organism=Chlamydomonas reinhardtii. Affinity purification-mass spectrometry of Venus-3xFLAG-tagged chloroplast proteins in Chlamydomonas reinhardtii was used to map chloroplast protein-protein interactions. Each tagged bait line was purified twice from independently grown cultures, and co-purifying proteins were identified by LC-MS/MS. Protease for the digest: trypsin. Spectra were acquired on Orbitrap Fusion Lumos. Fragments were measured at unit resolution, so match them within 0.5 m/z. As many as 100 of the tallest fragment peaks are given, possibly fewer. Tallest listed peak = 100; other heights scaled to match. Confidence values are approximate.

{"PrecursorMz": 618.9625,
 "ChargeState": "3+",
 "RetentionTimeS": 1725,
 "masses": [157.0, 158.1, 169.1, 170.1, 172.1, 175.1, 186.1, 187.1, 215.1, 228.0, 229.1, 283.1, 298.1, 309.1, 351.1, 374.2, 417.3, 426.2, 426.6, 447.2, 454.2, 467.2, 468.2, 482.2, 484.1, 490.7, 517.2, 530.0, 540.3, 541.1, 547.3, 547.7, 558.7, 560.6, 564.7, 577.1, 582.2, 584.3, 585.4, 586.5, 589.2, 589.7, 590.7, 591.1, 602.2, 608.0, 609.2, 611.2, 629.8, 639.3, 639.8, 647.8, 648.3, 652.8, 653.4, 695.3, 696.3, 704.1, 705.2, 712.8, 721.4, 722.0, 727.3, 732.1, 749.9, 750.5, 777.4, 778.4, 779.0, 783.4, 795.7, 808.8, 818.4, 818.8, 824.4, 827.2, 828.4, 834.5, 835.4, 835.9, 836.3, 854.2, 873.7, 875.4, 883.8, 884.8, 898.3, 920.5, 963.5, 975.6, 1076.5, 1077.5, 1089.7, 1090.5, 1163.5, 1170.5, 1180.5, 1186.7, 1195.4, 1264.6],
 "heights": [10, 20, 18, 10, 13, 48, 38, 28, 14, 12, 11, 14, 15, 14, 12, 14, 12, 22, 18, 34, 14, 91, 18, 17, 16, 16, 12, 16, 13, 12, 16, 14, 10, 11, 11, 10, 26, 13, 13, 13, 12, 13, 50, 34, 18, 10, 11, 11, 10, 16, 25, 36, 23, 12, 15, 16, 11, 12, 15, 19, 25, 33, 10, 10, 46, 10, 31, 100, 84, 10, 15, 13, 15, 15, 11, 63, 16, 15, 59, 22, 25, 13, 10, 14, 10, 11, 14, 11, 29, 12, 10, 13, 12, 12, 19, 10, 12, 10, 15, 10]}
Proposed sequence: ANNGGFNSLERLDYER (confidence 0.99)
Mods: none | Calculated mass: 1853.8656 Da | Precursor mass error: +0.0 ppm | Explained intensity: 32% | Bonds covered: 12 of 15 | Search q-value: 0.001 | Protein match: Uncharacterized protein (CHLRE_09g404900v5, A0A2K3DCK1) | Residues: 201-216 | Residues whose order the peaks leave open: A1-N2, E10-R11, Y14-E15
Ions assigned:
- y13++, 778.4
- y3+, 467.2
- y14++, 835.4
- y9++, 590.7
- y1+, 175.1
- y12++, 749.9
- b2+, 186.1
- y10++, 647.8
- y7-NH3+, 963.5
- y4+, 582.2
- y11++, 721.4
- a2+ or y1-NH3+, 158.1
- y3+ M+1, 468.2
- y5+, 695.3
- y8++, 547.3
- b9+, 875.4
- y9+, 1180.5